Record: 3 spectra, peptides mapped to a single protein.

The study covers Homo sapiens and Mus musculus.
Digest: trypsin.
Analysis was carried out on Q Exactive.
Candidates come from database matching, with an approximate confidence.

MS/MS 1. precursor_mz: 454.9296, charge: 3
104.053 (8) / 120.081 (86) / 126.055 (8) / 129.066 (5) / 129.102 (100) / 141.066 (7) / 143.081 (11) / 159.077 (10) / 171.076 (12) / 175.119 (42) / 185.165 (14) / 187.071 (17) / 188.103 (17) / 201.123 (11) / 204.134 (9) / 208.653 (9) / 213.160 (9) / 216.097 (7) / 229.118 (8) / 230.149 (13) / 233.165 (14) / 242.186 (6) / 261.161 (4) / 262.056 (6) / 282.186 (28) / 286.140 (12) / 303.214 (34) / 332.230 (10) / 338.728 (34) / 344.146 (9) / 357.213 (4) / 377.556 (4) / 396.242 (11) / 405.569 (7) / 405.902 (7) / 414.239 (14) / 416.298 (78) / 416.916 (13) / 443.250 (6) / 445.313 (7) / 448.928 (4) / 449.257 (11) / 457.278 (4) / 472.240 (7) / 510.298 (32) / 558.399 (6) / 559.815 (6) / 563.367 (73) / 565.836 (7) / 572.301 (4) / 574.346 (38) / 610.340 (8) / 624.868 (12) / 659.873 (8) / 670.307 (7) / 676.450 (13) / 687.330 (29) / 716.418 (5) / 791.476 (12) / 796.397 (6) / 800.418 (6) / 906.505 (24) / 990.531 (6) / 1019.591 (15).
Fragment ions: 120.081 is immonium F; 175.119 is y1+; 188.103 is a2+; 201.123 is internal LD-CO; 208.653 is y3++; 216.097 is b2+; 229.118 is internal LD; 230.149 is internal TK; 233.165 is internal LF-CO; 242.186 is internal KL; 261.161 is internal LF; 282.186 is y4++; 303.214 is y2+; 338.728 is y5++; 344.146 is internal LDD; 357.213 is internal KLD; 396.242 is y6++; 416.298 is y3+; 416.916 is y10+++; 448.928 is prec-H2O+++; 449.257 is prec-NH3+++; 457.278 is b4+; 472.240 is internal KLDD; 510.298 is y8++; 563.367 is y4+; 565.836 is y9-NH3++; 572.301 is b5+; 574.346 is y9++; 624.868 is y10++; 670.307 is b6-NH3+; 676.450 is y5+; 687.330 is b6+; 791.476 is y6+; 800.418 is b7+; 906.505 is y7+; 1019.591 is y8+
Plausible peptides:
1. NTKLDDLFLKR 99%

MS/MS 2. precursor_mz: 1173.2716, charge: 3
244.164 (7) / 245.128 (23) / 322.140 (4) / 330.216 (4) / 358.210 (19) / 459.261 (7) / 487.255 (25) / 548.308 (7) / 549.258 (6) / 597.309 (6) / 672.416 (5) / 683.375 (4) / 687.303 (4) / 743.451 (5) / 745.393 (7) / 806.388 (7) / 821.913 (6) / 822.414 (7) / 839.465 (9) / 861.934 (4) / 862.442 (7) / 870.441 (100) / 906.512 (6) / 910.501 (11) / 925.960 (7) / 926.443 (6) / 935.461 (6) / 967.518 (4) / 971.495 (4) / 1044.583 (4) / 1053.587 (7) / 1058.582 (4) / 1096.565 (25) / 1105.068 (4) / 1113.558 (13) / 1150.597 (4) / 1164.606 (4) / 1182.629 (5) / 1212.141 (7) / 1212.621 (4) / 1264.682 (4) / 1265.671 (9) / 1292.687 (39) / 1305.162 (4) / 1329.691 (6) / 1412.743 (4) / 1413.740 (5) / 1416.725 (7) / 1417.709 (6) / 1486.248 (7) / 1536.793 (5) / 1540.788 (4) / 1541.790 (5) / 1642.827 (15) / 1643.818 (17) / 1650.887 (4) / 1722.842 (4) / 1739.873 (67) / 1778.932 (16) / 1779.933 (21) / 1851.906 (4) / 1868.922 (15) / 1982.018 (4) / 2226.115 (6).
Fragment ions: 245.128 is internal PF; 322.140 is b3+; 358.210 is internal PFI; 487.255 is internal PFIE; 548.308 is b5+; 597.309 is b11++; 672.416 is y5+; 683.375 is internal PVPFIE; 743.451 is y6+; 821.913 is y13++; 822.414 is y13++ 13C; 839.465 is b7+; 861.934 is y14-NH3++; 862.442 is y14-NH3++ 13C; 870.441 is y14++; 906.512 is y7+; 910.501 is b8+; 925.960 is y15-H2O++; 926.443 is y15-NH3++; 967.518 is b9+; 1053.587 is y8+; 1096.565 is b10+; 1113.558 is y18++; 1164.606 is y9-H2O+; 1182.629 is y9+; 1292.687 is b12+; 1329.691 is y10+; 1416.725 is y11+; 1536.793 is b14+; 1642.827 is y13+; 1643.818 is y13+ 13C; 1722.842 is y14-NH3+; 1739.873 is y14+; 1778.932 is b16+; 1779.933 is b16+ 13C; 1851.906 is y15-NH3+; 1868.922 is y15+; 1982.018 is y16+; 2226.115 is y18+
Plausible peptides:
1. YASLLKYAGEPVPFIEPPESFEFYAQQLRK 99%

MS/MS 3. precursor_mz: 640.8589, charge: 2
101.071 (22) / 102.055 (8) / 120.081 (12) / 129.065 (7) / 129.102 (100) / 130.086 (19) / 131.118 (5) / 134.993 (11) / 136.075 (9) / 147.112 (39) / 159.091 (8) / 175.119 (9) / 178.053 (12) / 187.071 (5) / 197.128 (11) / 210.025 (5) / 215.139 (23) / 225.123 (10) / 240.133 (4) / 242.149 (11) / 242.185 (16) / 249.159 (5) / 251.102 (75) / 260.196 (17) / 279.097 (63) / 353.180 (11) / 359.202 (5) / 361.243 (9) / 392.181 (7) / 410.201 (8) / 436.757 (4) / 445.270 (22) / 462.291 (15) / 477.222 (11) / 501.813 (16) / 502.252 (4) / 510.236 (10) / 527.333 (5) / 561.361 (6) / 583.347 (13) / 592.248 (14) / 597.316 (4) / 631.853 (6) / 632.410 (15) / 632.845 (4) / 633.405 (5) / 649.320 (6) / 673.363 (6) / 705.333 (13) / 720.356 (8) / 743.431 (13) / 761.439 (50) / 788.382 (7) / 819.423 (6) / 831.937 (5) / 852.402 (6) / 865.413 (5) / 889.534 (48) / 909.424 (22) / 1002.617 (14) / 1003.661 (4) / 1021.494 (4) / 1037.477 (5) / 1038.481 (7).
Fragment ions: 102.055 is immonium E; 129.102 is y1-H2O+; 130.086 is y1-NH3+; 136.075 is immonium Y; 147.112 is y1+; 197.128 is internal TL-H2O; 215.139 is internal TL; 242.185 is y2-H2O+; 251.102 is a2+; 260.196 is y2+; 279.097 is b2+; 361.243 is y3+; 392.181 is b3+; 436.757 is y8-NH3++; 445.270 is y8++; 462.291 is y4+; 501.813 is y9++; 561.361 is y5+; 583.347 is y10++; 631.853 is prec-H2O++; 649.320 is b5+; 720.356 is b6+; 743.431 is y7-H2O+; 761.439 is y7+; 819.423 is b7+; 889.534 is y8+; 1002.617 is y9+
Plausible peptides:
1. DYLKEAVTTLK 99%
Likely co-fragmented peptide: EIQGFLDC(cam)AAR [z=2] - 175.119 is y1+; 477.222 is y4+; 592.248 is y5+; 705.333 is y6+; 852.402 is y7+; 909.424 is y8+; 1037.477 is y9+

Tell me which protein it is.
Leucine-rich PPR motif-containing protein, mitochondrial (LRPPRC, P42704, Homo sapiens).

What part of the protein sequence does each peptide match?
DYLKEAVTTLK (1118-1128), NTKLDDLFLKR (1348-1358), YASLLKYAGEPVPFIEPPESFEFYAQQLRK (1359-1388).

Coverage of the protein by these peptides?
52/1394 residues (4%).